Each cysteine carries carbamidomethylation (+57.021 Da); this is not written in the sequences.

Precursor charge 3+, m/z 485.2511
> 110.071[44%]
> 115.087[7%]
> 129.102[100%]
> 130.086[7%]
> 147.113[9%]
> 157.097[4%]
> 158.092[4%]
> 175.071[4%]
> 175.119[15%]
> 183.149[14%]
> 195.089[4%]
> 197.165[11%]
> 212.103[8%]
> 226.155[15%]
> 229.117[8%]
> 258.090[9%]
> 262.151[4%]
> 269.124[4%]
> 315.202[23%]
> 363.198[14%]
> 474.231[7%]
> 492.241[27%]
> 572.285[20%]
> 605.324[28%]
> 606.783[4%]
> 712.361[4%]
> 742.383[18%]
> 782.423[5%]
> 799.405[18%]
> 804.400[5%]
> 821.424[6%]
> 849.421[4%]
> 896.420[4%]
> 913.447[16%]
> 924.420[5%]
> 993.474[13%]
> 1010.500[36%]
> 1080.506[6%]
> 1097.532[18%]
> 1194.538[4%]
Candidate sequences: {"KLDSPNGHIETSR": "high"}
Precursor error: -0.4 ppm; Explained intensity: 57%; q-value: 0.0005; Measured neutral mass: 1452.731 Da
Matched peaks:
imm. H 110.071
y1-NH3 158.092
y1 175.119
internal-GH 195.089
internal-PN 212.103
internal-LD 229.117
y2 262.151
internal-PNG 269.124
y3 363.198
y4-H2O 474.231
y4 492.241
y5 605.324
y11^2+ 606.783
b7 712.361
y6 742.383
y7 799.405
a8 821.424
b8 849.421
y8-NH3 896.420
y8 913.447
y9-NH3 993.474
y9 1010.500
y10-NH3 1080.506
y10 1097.532
y11-H2O 1194.538

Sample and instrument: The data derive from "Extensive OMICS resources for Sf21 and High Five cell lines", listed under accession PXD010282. The study covers Spodoptera frugiperda and Trichoplusia ni. Sample conditions: strain: Sf21; material: cells; extract: tryptic peptides, high pH reversed-phase prefractionated; method: MaxQuant Andromeda peak list, HCD FTMS. Proteolysis: trypsin. Processing: isotope clusters collapsed and converted to charge 1; other peaks left as measured.